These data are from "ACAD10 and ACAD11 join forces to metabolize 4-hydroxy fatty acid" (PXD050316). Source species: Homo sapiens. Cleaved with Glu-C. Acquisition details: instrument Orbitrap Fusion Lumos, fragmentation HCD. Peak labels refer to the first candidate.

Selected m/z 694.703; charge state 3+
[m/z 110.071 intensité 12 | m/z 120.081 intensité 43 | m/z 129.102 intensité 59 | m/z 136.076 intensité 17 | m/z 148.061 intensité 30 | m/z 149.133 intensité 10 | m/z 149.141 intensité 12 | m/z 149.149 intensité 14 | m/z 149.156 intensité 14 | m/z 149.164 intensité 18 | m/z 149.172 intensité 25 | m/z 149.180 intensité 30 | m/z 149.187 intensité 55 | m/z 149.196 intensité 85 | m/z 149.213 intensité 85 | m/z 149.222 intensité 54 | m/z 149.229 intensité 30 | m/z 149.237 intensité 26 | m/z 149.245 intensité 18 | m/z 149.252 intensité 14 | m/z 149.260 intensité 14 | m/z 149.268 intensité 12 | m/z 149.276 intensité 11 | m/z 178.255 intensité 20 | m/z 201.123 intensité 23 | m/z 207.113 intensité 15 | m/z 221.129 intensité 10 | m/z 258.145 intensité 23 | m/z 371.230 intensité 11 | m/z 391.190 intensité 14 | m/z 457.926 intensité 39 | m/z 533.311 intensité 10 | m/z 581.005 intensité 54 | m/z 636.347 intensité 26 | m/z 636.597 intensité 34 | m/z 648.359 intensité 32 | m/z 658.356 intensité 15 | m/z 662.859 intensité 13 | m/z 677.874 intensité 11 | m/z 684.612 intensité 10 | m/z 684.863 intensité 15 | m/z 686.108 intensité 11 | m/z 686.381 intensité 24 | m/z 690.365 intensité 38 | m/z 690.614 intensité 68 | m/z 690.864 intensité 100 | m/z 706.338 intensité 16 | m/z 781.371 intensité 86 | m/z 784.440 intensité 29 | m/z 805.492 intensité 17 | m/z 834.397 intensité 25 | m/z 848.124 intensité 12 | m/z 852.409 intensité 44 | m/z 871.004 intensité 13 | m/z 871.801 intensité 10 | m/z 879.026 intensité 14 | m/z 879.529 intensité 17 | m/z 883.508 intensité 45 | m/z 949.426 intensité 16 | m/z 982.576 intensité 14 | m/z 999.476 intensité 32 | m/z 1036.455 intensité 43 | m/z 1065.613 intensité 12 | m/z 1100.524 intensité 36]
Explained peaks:
| m/z | ion |
|---|---|
| 781.37 | y7 |
| 852.41 | y8 |
| 999.48 | y9 |
| 1100.52 | y10 |
| 258.15 | b3 |
| 371.23 | b4 |
| 784.44 | b8 |
| 883.51 | b9 |
| 982.58 | b10 |
| 834.40 | y8-H2O |
| 1065.61 | b11-H2O |
| 533.31 | b11-H2O²⁺ |
| 120.08 | imm(F) |
Match: TGVLKPGMVVTFAPVNVTTE with a sodium ion in place of a proton (+21.982 Da); the site is not settled [uncertain, 40%]
Observed mass: 2081.087 Da